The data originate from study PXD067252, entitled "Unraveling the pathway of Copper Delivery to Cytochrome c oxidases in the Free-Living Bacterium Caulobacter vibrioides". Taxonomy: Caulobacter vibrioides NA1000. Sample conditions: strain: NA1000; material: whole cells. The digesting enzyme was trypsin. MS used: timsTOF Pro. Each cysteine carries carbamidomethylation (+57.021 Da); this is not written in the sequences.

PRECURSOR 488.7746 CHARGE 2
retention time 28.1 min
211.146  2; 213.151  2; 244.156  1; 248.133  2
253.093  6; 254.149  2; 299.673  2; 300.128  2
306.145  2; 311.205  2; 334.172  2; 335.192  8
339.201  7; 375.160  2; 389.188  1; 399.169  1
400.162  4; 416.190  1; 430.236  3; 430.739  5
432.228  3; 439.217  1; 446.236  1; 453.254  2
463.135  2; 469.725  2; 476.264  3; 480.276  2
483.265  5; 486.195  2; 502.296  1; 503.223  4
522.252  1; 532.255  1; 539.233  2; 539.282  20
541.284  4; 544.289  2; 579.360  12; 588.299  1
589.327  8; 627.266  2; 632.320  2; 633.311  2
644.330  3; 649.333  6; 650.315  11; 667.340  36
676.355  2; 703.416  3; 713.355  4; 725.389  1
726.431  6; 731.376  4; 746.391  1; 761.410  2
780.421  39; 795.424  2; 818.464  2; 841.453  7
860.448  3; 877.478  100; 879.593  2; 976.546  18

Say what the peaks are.
  335.192 y3
  539.282 y5
  667.340 y6
  334.172 y6²⁺
  780.421 y7
  877.478 y8
  522.252 y5-NH3
  649.333 y6-H2O
  650.315 y6-NH3
  860.448 y8-NH3
  430.236 y8-H2O²⁺
  976.546 parent
  211.146 internal PL
  306.145 internal GFT
  339.201 internal PLQ
  446.236 internal LQGF

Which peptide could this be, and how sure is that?
VPLQGFTSK [high]
Another precursor seems to contribute: HDFPLPPR [z=2] - b2 253.093, b3 400.162, y5 579.360, y6 726.431, y7 841.453